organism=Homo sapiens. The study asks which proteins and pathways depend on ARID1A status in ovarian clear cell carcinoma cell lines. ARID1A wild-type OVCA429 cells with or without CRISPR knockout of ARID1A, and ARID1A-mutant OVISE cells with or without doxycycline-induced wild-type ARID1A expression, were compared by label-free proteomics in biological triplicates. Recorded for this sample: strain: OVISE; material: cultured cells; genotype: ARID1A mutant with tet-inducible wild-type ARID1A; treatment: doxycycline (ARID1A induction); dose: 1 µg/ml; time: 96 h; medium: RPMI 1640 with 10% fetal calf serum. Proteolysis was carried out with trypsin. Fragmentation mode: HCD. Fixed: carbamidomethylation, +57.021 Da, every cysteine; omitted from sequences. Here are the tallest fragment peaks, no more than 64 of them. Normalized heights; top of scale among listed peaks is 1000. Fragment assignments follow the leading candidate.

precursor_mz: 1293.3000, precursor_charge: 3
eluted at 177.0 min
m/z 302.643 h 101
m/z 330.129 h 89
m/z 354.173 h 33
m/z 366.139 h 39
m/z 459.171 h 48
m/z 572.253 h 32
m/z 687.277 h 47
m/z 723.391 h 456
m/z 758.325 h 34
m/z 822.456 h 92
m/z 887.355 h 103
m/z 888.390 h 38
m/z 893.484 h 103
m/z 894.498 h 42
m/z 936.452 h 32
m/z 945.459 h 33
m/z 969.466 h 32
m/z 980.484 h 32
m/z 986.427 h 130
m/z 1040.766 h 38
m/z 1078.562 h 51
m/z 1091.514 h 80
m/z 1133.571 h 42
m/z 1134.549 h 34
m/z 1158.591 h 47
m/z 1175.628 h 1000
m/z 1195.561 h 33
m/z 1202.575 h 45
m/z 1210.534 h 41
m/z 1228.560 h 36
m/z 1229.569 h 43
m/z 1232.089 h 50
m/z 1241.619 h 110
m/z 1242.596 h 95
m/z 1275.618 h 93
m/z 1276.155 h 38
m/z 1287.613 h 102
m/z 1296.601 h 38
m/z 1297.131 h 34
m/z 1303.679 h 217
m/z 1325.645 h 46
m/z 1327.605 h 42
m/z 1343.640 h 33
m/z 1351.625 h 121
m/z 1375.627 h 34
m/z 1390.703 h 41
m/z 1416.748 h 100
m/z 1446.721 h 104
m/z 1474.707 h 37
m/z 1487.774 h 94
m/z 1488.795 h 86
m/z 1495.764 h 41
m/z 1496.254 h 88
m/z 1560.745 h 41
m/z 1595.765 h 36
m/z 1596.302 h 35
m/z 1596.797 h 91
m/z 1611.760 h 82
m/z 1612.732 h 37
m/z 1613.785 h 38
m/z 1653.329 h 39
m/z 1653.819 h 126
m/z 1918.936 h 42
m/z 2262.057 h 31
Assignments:
723.39,y(7)
822.46,y(8)
893.48,y(9)
1078.56,y(11)
1175.63,y(12)
1303.68,y(13)
1416.75,y(14)
1133.57,y(21)²⁺
1275.62,y(23)²⁺
1495.76,y(27)²⁺
1653.33,y(30)²⁺
330.13,b(3)
459.17,b(4)
572.25,b(5)
687.28,b(6)
758.33,b(7)
887.36,b(8)
986.43,b(9)
1228.56,b(11)
1327.61,b(12)
1474.71,b(13)
1611.76,b(14)
2262.06,b(19)
1195.56,b(20)²⁺
1287.61,b(22)²⁺
1351.63,b(23)²⁺
1158.59,y(12)-NH3
1210.53,b(11)-H2O
354.17,internal-PGQA
1229.57,b(11) isotope
1496.25,y(27)²⁺ isotope
1653.82,y(30)²⁺ isotope
Best candidate: AEEELDAEVLEVFHPTHEWQALQPGQAVPAGSHVR isolated at M+1
Confidence: 0.70
Next best: AEEELDAEVLEVFHPTHEWQ[+0.9840]ALQPGQAVPAGSHVR [0.15]; AEEELDAEVLEVFHPTHEWQALQ[+0.9840]PGQAVPAGSHVR [0.10]
Source protein: Nucleotide exchange factor SIL1 (SIL1, Q9H173)
Residues: 58-92
Taxon: Homo sapiens
Precursor neutral mass: 3876.878 Da (M+1 peak)